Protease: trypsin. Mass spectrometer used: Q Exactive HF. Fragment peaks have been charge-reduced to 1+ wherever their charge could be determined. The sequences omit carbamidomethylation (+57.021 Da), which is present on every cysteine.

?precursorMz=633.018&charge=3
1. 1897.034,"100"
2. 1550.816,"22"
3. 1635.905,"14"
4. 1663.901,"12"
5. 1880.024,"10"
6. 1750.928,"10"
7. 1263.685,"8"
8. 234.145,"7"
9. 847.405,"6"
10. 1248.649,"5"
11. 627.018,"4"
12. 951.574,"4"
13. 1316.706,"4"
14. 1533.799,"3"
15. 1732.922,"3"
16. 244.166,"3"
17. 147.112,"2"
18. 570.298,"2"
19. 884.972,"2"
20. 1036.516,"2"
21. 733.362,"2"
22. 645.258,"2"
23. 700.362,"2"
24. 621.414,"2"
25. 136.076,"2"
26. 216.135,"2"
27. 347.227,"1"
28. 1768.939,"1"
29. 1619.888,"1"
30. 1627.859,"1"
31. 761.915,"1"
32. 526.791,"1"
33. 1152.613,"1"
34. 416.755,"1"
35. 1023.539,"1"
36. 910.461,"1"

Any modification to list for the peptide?
No.

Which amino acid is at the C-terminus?
K (lysine).

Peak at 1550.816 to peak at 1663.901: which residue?
They sit 113.085 apart, and that matches leucine or isoleucine (L/I) (residue mass 113.084).

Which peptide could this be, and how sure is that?
IRDANYNVTLRPHISK (prob. 99%)

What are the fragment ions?
* 147.112 = y1
* 234.145 = y2
* 347.227 = y3
* 951.574 = y8
* 1627.859 = y14
* 570.298 = b5
* 733.362 = b6
* 847.405 = b7
* 1316.706 = b11
* 1550.816 = b13
* 1663.901 = b14
* 1750.928 = b15
* 216.135 = y2-H2O
* 1533.799 = b13-NH3
* 1732.922 = b15-H2O
* 1635.905 = a14
* 627.018 = prec-H2O+++
* 1897.034 = prec
* 136.076 = immonium Y

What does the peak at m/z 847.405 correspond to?
The ion at m/z 847.405 is b7, corresponding to the first 7 residues (IRDANYN), charge 1+.

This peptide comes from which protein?
Phosphoenolpyruvate carboxylase 3 (PPC3, Q84VW9), residues 909 to 924; it is shared, with other genes numbering 1.

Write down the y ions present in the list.
y1, y2, y3, y8 and y14.

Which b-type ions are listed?
b5, b6, b7, b11, b13, b14 and b15.